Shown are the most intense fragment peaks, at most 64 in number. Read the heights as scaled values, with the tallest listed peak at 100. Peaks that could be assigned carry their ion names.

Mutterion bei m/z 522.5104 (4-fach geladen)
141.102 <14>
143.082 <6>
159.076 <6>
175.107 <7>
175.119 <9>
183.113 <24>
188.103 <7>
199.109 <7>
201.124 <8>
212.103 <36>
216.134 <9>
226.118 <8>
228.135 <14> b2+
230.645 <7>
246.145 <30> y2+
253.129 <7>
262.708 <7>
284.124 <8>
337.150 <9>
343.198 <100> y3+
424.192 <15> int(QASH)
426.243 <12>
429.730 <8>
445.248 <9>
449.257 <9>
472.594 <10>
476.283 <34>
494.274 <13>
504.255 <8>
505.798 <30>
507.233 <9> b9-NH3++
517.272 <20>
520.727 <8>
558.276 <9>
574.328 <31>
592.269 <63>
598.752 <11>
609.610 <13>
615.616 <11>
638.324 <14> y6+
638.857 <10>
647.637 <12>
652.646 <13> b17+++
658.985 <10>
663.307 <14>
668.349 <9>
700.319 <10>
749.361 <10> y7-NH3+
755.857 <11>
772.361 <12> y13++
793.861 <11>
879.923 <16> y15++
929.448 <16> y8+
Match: INTSKDQENKYQASHPNL (0.90)
Modified residues: none | Formula: C88H139N27O32 | Intensity explained: 30% | Bonds covered: 8 of 17 | Source protein: Synaptosomal-associated protein 29 (Snap29, Q9ERB0) | Protein positions: 150-167 | Protein's organism: Mus musculus | Observed mass: 2086.012 Da

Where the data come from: Proteolytic digestion was not part of the sample preparation. Mass spectrometer used: Q Exactive.